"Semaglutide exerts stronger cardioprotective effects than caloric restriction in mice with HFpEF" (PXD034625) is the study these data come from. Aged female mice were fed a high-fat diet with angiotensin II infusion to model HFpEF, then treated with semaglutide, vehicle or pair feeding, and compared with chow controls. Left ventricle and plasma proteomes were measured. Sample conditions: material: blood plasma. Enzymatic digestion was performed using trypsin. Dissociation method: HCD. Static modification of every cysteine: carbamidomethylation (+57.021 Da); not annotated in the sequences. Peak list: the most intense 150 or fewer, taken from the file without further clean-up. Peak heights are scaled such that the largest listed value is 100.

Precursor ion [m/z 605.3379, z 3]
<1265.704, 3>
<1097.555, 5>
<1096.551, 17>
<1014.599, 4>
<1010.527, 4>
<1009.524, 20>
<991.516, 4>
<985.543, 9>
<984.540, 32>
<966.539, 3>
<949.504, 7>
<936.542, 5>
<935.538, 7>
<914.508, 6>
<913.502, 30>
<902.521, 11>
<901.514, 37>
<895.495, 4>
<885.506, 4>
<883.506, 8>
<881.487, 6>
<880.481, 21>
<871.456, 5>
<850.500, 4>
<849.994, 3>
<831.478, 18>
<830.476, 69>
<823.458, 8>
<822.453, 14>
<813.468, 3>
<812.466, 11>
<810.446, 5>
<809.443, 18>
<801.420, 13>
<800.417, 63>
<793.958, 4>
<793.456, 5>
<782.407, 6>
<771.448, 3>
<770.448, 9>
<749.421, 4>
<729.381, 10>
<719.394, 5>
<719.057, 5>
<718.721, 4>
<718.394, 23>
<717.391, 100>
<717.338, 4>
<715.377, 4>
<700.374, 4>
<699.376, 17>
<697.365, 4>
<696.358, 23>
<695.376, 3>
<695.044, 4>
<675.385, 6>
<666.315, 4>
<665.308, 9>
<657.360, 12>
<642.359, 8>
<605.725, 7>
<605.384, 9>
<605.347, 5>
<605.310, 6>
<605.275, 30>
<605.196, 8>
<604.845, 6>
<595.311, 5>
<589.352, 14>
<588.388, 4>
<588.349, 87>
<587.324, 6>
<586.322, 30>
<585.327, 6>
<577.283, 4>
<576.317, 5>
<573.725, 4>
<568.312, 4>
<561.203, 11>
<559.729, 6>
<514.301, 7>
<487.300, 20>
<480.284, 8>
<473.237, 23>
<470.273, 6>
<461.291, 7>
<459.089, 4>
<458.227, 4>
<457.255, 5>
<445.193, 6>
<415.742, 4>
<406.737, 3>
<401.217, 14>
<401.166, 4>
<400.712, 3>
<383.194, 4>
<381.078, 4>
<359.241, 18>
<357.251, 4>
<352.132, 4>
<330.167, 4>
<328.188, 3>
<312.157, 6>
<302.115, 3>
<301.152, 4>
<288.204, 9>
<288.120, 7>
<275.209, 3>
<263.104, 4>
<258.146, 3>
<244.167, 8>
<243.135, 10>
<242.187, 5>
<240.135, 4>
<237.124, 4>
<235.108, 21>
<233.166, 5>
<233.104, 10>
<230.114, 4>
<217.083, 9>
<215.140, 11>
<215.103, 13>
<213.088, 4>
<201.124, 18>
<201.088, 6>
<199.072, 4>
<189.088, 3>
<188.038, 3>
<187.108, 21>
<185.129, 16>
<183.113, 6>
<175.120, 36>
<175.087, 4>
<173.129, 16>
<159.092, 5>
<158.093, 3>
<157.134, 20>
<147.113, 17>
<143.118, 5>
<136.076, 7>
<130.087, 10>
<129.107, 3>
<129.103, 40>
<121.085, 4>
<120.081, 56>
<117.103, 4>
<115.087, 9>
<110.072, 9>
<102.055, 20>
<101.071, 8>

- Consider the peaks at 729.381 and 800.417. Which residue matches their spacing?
  The two peaks differ by 71.036; this matches alanine (A), residue mass 71.037.

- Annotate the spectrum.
  717.391 y6 | 588.349 y5 | 830.476 y7 | 800.417 b8 | 901.514 y8 | 175.120 y1 | 984.540 b10 | 913.502 b9 | 718.394 y6 13C | 187.108 a2 | 102.055 imm E | 487.300 y4 | 157.134 internal-AL-28 | 359.241 y3 | 831.478 y7 13C | 699.376 y6-18 | 185.129 internal-AL | 589.352 y5 13C | 801.420 b8 13C | 215.103 b2 | 215.140 internal-LE-28 | 902.521 y8 13C | 812.466 y7-18 | 243.135 internal-LE | 729.381 b7 | 985.543 b10 13C | 288.204 y2 | 217.083 internal-ES | 101.071 imm Q | 883.506 y8-18 | 585.327 b5 | 914.508 b9 13C | 470.273 y4-17 | 782.407 b8-18 | 242.187 internal-LK | 719.394 y6 13C2 | 457.255 b9^2 | 885.506 a9 | 199.072 internal-ES-18 | 230.114 internal-TQ | 700.374 y6-18 13C | 895.495 b9-18 | 240.135 internal-KE-18 | 1014.599 y9 | 415.742 y7^2 | 301.152 internal-TQA | 850.500 y16^2 13C | 189.088 internal-ES-28 | 406.737 y7-18^2 | 258.146 internal-KE | 400.712 b8^2 | 813.468 y7-18 13C | 158.093 y1-17 | 849.994 y16^2 | 328.188 b3

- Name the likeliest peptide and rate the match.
  DVLKESGALALETQALR
Probability: 99%

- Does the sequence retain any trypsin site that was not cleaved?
  1 left uncut: after K4.

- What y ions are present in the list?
  y1, y2, y3, y4, y5, y6, y7, y8, y9 and y16.

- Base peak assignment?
  The identity of the m/z 717.391 peak is y6: the last 6 residues (ETQALR), charge 1+.

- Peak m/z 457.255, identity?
  m/z 457.255 is due to b9^2, that is, the first 9 residues (DVLKESGAL), charge 2+.